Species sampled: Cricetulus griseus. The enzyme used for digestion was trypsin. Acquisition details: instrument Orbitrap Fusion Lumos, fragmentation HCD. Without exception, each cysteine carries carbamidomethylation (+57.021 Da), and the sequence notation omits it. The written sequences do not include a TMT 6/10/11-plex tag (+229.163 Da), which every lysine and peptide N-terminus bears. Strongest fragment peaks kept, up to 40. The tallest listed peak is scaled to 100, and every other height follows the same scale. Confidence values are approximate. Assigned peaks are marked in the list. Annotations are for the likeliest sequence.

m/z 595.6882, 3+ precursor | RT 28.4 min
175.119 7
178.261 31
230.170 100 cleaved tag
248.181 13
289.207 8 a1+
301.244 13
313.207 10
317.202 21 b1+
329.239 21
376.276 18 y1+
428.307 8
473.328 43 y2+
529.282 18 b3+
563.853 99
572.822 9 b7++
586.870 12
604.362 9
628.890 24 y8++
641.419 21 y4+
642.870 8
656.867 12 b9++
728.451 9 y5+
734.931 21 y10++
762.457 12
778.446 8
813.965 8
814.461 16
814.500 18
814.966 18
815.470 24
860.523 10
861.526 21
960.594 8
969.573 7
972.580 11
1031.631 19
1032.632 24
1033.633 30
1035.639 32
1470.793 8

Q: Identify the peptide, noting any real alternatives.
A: SPDGNKSPAPK [firm, 99%]

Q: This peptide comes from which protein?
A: Caldesmon 1 (A0A8C2LVJ0), residues 687 to 697 (not unique: other genes encoding it, 4).

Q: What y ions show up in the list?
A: y1, y2, y4, y5, y8 and y10.

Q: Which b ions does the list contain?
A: b1, b3, b7 and b9.

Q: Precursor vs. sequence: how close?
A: Compared with the calculated m/z (595.6873), the error amounts to +1.5 ppm.